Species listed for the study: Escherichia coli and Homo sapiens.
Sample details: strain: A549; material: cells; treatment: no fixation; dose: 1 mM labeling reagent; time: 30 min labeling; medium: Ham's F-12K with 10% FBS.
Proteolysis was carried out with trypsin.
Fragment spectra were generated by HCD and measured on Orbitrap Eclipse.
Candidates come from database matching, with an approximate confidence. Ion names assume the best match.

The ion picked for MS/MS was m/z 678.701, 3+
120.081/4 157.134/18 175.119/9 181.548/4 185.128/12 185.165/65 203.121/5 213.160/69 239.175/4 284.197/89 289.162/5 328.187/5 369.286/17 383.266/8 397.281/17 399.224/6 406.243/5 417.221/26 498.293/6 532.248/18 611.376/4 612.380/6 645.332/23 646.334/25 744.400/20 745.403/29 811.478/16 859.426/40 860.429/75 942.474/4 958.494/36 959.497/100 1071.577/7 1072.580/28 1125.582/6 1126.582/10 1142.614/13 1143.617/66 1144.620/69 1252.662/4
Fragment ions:
y(1): 175.119
y(7)²⁺: 406.243
y(7): 811.478
y(12): 1252.662
Suggested sequence: ELVEPLTPSGEAPNQALLR
How sure: 60%
Probable second peptide in the scan: LVAIVDVIDQNR [z=2] - b(2) 213.160, b(3) 284.197, y(2) 289.162, b(4) 397.281, y(3) 417.221, y(4) 532.248, b(6) 611.376, y(5) 645.332, y(6) 744.400, y(7) 859.426, y(8) 958.494, y(9) 1071.577, y(10) 1142.614